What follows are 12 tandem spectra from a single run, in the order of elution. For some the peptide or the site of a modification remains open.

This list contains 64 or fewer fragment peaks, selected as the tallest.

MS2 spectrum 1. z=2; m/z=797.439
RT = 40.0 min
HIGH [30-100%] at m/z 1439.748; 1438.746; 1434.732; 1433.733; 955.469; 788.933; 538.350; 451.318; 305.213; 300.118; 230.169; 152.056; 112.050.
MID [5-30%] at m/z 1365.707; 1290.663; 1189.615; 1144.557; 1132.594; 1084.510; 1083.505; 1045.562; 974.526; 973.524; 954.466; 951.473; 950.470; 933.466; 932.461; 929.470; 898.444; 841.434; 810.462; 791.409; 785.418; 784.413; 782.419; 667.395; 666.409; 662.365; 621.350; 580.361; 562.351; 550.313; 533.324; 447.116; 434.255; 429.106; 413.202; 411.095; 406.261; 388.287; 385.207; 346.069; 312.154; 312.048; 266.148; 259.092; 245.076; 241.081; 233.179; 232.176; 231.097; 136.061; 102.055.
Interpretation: [TMTpro]-TGSAYGSSQK[TMTpro]
Assignment confidence: secure, 99%
Mods: a TMTpro tag on the N-terminus and a TMTpro tag on K10 | Molecular formula: C56[13C]14H114N14[15N]4O23 | Explained intensity: 19% | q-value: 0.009
Labelled peaks: 305.213 is cleaved tag; 406.261 is b1; 451.318 is y1; 550.313 is b3; 562.351 is y2-17; 621.350 is b4; 666.409 is y3; 784.413 is b5; 810.462 is y5; 841.434 is b6; 973.524 is y6

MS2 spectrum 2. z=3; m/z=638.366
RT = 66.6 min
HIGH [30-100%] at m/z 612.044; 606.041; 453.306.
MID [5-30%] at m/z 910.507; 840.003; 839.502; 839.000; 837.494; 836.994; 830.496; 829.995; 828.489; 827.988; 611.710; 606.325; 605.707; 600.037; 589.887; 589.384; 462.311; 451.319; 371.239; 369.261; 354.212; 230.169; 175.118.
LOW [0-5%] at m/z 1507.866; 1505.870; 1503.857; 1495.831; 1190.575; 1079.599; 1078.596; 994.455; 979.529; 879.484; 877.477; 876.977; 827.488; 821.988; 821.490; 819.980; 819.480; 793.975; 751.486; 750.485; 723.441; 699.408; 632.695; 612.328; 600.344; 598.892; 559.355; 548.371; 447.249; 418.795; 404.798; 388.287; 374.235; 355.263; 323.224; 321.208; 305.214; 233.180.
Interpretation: [TMTpro]-K[TMTpro]VS[Phospho]PNVTQPVR
Assignment confidence: secure, 99%
Mods: a TMTpro tag on the N-terminus, a TMTpro tag on K1 and phosphorylation on S3 | Molecular formula: C69[13C]14H144N19[15N]4O25P | Explained intensity: 25% | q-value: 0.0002
Labelled peaks: 175.118 is y1; 305.214 is cleaved tag; 354.212 is y3-17; 369.261 is b1(2+); 371.239 is y3; 418.795 is b2(2+); 447.249 is y8-17(2+); 453.306 is b3-98(2+); 600.344 is y5; 605.707 is p-98(3+); 632.695 is p-17(3+); 699.408 is y6; 910.507 is y8; 979.529 is y9-98; 1078.596 is y10-98; 1079.599 is y10-98 M+1

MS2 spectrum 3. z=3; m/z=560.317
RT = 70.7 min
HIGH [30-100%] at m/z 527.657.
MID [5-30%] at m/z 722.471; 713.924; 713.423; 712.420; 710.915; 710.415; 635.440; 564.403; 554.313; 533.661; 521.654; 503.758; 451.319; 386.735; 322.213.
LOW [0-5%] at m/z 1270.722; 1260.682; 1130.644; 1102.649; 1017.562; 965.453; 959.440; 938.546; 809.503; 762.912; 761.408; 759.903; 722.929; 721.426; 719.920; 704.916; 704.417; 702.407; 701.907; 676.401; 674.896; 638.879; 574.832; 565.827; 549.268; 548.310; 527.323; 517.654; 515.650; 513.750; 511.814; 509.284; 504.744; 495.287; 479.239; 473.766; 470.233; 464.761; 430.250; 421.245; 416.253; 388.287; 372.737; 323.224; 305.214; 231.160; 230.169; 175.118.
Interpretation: [TMTpro]-RLS[Phospho]ESSALK[TMTpro]
Assignment confidence: secure, 98%
Mods: a TMTpro tag on the N-terminus, phosphorylation on S3 and a TMTpro tag on K9 | Molecular formula: C57[13C]14H126N15[15N]4O24P | Explained intensity: 49% | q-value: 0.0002
Labelled peaks: 231.160 is b1(2+); 305.214 is cleaved tag; 322.213 is b3-98(2+); 386.735 is b4-98(2+); 430.250 is b5-98(2+); 451.319 is y1; 470.233 is b5-18(2+); 473.766 is b6-98(2+); 479.239 is b5(2+); 509.284 is b7-98(2+); 513.750 is b6-18(2+); 527.657 is p-98(3+); 549.268 is b7-18(2+); 554.313 is p-18(3+); 564.403 is y2; 565.827 is b8-98(2+); 635.440 is y3; 722.471 is y4; 809.503 is y5; 938.546 is y6; 1017.562 is b7-98; 1130.644 is b8-98

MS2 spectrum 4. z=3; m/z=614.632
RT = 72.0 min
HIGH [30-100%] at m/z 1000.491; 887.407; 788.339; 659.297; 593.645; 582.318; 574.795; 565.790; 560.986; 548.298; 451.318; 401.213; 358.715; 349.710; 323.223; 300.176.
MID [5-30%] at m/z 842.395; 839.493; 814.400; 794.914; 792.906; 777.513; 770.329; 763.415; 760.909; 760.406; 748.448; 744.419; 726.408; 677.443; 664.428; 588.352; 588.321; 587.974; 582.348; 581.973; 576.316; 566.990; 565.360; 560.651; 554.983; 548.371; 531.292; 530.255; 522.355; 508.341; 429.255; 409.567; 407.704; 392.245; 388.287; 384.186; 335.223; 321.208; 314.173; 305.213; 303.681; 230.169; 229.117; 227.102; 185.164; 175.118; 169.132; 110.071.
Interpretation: [TMTpro]-SSS[Phospho]PVLVEEEPER
Assignment confidence: favoured, 75%
Close rivals: [TMTpro]-SS[Phospho]SPVLVEEEPER (outside chance, 25%)
Labelled peaks for the first candidate: 175.118 is y1; 305.213 is cleaved tag; 384.186 is y3-17; 392.245 is b1; 401.213 is y3; 530.255 is y4; 548.298 is b3-98; 581.973 is p-98(3+); 659.297 is y5; 744.419 is b5-98; 770.329 is y6-18; 788.339 is y6; 814.400 is a5; 842.395 is b5; 887.407 is y7; 1000.491 is y8

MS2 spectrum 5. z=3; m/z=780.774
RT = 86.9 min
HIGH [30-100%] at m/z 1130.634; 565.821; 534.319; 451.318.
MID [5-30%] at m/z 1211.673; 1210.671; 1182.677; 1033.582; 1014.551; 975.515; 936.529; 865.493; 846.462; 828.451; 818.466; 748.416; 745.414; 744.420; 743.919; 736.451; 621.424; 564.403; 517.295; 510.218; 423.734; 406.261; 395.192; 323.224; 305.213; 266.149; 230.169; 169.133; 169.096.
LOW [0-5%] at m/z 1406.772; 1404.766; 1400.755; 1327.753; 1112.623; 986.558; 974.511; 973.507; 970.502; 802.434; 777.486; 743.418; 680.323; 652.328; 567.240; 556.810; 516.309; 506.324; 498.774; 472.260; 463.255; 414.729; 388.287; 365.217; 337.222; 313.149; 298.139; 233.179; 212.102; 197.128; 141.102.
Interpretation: [TMTpro]-TQPNTPAPVPPAEDGIK[TMTpro]
Assignment confidence: secure, 99%
Mods: a TMTpro tag on the N-terminus and a TMTpro tag on K17 | Molecular formula: C92[13C]14H172N22[15N]4O32 | Explained intensity: 82% | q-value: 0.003
Labelled peaks: 141.102 is int. PA-28; 169.096 is int. PA; 169.133 is int. PV-28; 197.128 is int. PV; 212.102 is int. PN; 266.149 is int. PAP; 298.139 is int. PAE; 305.213 is cleaved tag; 313.149 is int. PNT; 365.217 is int. PAPV; 395.192 is int. PPAE; 406.261 is b1; 451.318 is y1; 506.324 is a2; 510.218 is int. PPAED; 516.309 is b2-18; 517.295 is y7(2+); 534.319 is b2; 556.810 is y8-18(2+); 564.403 is y2; 565.821 is y8(2+); 567.240 is int. PPAEDG; 621.424 is y3; 736.451 is y4; 745.414 is b4; 818.466 is a5; 828.451 is b5-18; 846.462 is b5; 865.493 is y5; 936.529 is y6; 986.558 is a7; 1014.551 is b7; 1033.582 is y7; 1112.623 is y8-18; 1130.634 is y8; 1182.677 is a9; 1210.671 is b9; 1211.673 is b9 M+1; 1404.766 is b11

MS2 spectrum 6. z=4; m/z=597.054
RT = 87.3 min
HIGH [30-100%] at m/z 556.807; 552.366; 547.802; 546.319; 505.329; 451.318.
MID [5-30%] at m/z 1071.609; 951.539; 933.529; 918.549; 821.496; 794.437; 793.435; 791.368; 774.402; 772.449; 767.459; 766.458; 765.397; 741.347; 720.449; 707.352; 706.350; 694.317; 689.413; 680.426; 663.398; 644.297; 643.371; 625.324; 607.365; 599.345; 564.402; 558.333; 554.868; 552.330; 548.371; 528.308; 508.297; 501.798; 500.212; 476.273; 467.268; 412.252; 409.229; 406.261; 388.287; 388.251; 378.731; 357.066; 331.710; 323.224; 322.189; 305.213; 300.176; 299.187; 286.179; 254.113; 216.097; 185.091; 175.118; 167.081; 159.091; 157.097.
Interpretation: [TMTpro]-GTT[Phospho]PPPPSWEPSSQTK[TMTpro]
Assignment confidence: uncertain, 50%
Close rivals: [TMTpro]-GT[Phospho]TPPPPSWEPSSQTK[TMTpro] (uncertain, 40%); [TMTpro]-TGT[Phospho]PPPPSWEPSSQTK[TMTpro] (outside chance, 5%)
Labelled peaks for the first candidate: 159.091 is imm(W); 305.213 is cleaved tag; 331.710 is y3-18(2+); 451.318 is y1; 467.268 is y6-18(2+); 476.273 is y6(2+); 500.212 is int. PSWE; 546.319 is b3-98; 552.366 is y2; 625.324 is y8-17(2+); 643.371 is b4-98; 644.297 is b3; 663.398 is y3-17; 680.426 is y3; 694.317 is int. PPPSWE; 741.347 is b4; 765.397 is y11-18(2+); 767.459 is y4; 774.402 is y11(2+); 933.529 is y6-18; 951.539 is y6

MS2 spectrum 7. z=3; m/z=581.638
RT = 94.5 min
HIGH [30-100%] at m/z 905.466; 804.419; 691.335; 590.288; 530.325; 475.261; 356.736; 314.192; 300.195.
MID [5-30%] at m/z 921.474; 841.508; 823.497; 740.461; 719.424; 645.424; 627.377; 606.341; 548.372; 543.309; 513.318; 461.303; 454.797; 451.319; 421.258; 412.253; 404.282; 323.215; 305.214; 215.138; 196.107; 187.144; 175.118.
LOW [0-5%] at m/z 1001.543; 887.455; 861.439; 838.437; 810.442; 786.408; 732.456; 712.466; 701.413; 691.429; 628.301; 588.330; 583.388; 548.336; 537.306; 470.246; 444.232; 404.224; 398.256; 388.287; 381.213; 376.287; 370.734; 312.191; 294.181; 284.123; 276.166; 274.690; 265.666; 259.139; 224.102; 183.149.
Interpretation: [TMTpro]-VGS[Phospho]PLTLTDAQTR
Assignment confidence: secure, 99%
Mods: a TMTpro tag on the N-terminus and phosphorylation on S3 | Molecular formula: C65[13C]7H125N18[15N]2O27P | Explained intensity: 53% | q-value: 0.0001
Labelled peaks: 175.118 is y1; 187.144 is int. LT-28; 215.138 is int. LT; 259.139 is y2-17; 276.166 is y2; 294.181 is int. PLT-18; 305.214 is cleaved tag; 312.191 is int. PLT; 376.287 is a1; 404.224 is y3; 404.282 is b1; 444.232 is y8-18(2+); 461.303 is b2; 475.261 is y4; 530.325 is b3-98; 590.288 is y5; 627.377 is b4-98; 628.301 is b3; 691.335 is y6; 740.461 is b5-98; 786.408 is y7-18; 804.419 is y7; 810.442 is a5; 838.437 is b5; 841.508 is b6-98; 887.455 is y8-18; 905.466 is y8; 921.474 is b6-18

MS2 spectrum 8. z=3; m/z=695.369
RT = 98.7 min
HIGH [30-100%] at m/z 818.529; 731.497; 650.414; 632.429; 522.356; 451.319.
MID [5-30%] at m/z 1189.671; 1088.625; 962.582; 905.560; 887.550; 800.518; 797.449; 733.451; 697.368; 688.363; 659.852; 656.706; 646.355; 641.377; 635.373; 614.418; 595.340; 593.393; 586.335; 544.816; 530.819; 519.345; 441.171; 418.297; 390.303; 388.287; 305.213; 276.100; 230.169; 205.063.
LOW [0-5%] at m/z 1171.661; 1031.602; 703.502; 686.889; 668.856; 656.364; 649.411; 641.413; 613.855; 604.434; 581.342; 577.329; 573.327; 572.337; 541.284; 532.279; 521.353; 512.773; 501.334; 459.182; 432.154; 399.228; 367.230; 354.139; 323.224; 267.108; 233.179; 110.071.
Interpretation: [TMTpro]-ITLVSSGS[Phospho]GTM[Oxidation]GAAK[TMTpro]
Assignment confidence: secure, 99%
Mods: a TMTpro tag on the N-terminus, phosphorylation on S8, oxidation on M11 and a TMTpro tag on K15 | Molecular formula: C73[13C]14H153N18[15N]4O31PS | Explained intensity: 77% | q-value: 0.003
Labelled peaks: 205.063 is int. M[Oxidation]G; 276.100 is int. M[Oxidation]GA; 305.213 is cleaved tag; 367.230 is y5-64(2+); 390.303 is a1; 399.228 is y5(2+); 418.297 is b1; 451.319 is y1; 501.334 is b2-18; 512.773 is y8-98(2+); 519.345 is b2; 522.356 is y2; 541.284 is y9-98(2+); 593.393 is y3; 604.434 is a3; 614.418 is b3-18; 632.429 is b3; 650.414 is y4; 703.502 is a4; 731.497 is b4; 733.451 is y5-64; 797.449 is y5; 800.518 is b5-18; 818.529 is b5; 887.550 is b6-18; 905.560 is b6; 962.582 is b7; 1031.602 is b8-98; 1088.625 is b9-98; 1189.671 is b10-98

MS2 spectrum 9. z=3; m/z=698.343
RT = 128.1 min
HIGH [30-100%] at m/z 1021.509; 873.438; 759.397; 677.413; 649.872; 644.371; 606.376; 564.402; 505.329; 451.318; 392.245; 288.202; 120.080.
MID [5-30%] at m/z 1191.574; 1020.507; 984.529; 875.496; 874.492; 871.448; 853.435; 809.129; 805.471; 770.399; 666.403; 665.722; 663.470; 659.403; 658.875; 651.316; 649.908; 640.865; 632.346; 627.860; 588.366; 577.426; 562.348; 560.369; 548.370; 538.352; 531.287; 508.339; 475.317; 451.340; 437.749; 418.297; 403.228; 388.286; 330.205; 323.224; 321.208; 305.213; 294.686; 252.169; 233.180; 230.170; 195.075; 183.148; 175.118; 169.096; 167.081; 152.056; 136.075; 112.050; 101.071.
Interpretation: [TMTpro]-SITAQS[Phospho]TFNDLQDLR
Assignment confidence: probable, 95%
Mods: a TMTpro tag on the N-terminus and phosphorylation on S6 | Molecular formula: C80[13C]7H143N22[15N]2O33P | Explained intensity: 48% | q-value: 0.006
Labelled peaks: 101.071 is imm(Q); 120.080 is imm(F); 175.118 is y1; 288.202 is y2; 305.213 is cleaved tag; 392.245 is b1; 403.228 is y3; 505.329 is b2; 531.287 is y4; 588.366 is b3-18; 606.376 is b3; 644.371 is y5; 659.403 is b4-18; 677.413 is b4; 759.397 is y6; 805.471 is b5; 873.438 is y7; 874.492 is b6-98; 1020.507 is y8; 1021.509 is y8 M+1

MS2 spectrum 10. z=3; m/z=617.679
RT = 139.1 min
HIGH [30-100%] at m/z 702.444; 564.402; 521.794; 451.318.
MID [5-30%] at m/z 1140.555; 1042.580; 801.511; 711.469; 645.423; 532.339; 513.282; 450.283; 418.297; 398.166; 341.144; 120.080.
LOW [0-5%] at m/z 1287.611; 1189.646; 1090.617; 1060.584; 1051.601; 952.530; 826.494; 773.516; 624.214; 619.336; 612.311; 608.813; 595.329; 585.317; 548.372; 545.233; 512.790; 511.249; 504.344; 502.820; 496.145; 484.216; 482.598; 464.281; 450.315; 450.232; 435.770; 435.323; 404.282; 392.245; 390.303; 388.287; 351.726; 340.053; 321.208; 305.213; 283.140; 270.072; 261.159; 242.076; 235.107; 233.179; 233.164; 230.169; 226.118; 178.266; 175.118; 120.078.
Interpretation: [TMTpro]-LNLGVS[Phospho]GDFIK[TMTpro]
Assignment confidence: secure, 99%
Mods: a TMTpro tag on the N-terminus, phosphorylation on S6 and a TMTpro tag on K11 | Molecular formula: C69[13C]14H138N15[15N]4O25P | Explained intensity: 67% | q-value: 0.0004
Labelled peaks: 120.080 is imm(F); 233.164 is int. FI-28; 261.159 is int. FI; 305.213 is cleaved tag; 340.053 is int. S[Phospho]GD; 390.303 is a1; 418.297 is b1; 451.318 is y1; 504.344 is a2; 532.339 is b2; 564.402 is y2; 645.423 is b3; 702.444 is b4; 711.469 is y3; 773.516 is a5; 801.511 is b5; 826.494 is y4; 952.530 is y6-98; 1042.580 is b8-98; 1051.601 is y7-98; 1140.555 is b8; 1189.646 is b9-98

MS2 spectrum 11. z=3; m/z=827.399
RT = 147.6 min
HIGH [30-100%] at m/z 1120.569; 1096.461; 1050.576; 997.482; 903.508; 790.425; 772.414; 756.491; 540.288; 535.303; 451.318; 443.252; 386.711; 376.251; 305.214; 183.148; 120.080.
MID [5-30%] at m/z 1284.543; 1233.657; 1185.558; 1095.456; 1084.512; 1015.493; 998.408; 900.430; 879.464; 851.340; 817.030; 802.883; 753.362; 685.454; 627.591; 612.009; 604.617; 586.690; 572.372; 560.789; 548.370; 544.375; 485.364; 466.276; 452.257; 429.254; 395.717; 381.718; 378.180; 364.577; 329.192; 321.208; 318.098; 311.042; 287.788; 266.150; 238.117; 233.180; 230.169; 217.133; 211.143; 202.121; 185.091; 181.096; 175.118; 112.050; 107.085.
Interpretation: [TMTpro]-TEPGTLFFTSPFGSS[Phospho]PNGPR
Assignment confidence: probable, 90%
Close rivals: [TMTpro]-TEPGTLFFTSPFGS[Phospho]SPNGPR (outside chance, 10%)
Mods: a TMTpro tag on the N-terminus and phosphorylation on S15 | Molecular formula: C103[13C]7H164N25[15N]2O36P | Explained intensity: 48%
Labelled peaks for the first candidate: 120.080 is imm(F); 175.118 is y1; 185.091 is int. SP; 305.214 is cleaved tag; 329.192 is y3; 535.303 is b2; 540.288 is y5; 753.362 is y8-98; 772.414 is b5-18; 790.425 is b5; 851.340 is y8; 900.430 is y9-98; 903.508 is b6; 997.482 is y10-98; 998.408 is y9; 1050.576 is b7; 1084.512 is y11-98; 1095.456 is y10; 1096.461 is y10 M+1; 1185.558 is y12-98

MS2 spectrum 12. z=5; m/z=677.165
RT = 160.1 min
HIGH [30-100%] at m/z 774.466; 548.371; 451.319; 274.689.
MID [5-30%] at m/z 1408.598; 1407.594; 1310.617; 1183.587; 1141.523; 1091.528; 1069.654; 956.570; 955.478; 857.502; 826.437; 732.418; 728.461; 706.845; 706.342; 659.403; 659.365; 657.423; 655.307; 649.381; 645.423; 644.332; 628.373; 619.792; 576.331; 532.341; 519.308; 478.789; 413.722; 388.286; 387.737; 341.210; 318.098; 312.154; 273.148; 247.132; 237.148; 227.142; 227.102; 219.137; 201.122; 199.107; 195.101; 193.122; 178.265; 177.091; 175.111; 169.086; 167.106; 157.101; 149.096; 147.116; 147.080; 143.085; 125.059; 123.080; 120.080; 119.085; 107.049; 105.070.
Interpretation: [TMTpro]-NLIELS[Phospho]LLPSDTGRPDVFSPAPEPK[TMTpro] at M+1
Assignment confidence: probable, 85%
Close rivals: something unlisted (outside chance, 15%)
Mods: a TMTpro tag on the N-terminus, phosphorylation on S6 and a TMTpro tag on K25 | Molecular formula: C137[13C]14H245N32[15N]4O48P | Explained intensity: 38%
Labelled peaks: 120.080 is imm(F); 274.689 is y2(2+); 312.154 is int. PDV; 387.737 is y4(2+); 451.319 is y1; 532.341 is b2; 548.371 is y2; 645.423 is b3; 659.403 is y3-18; 774.466 is b4; 956.570 is b6-98; 1069.654 is b7-98

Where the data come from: Phosphoproteomics runs (pSer/pThr/pTyr) of TMT-labelled multiplexed samples, acquired in several TMT batches, each fractionated before LC-MS. Sample conditions: fraction: 1. The proteins were cleaved with trypsin. The peptide ions were fragmented by HCD.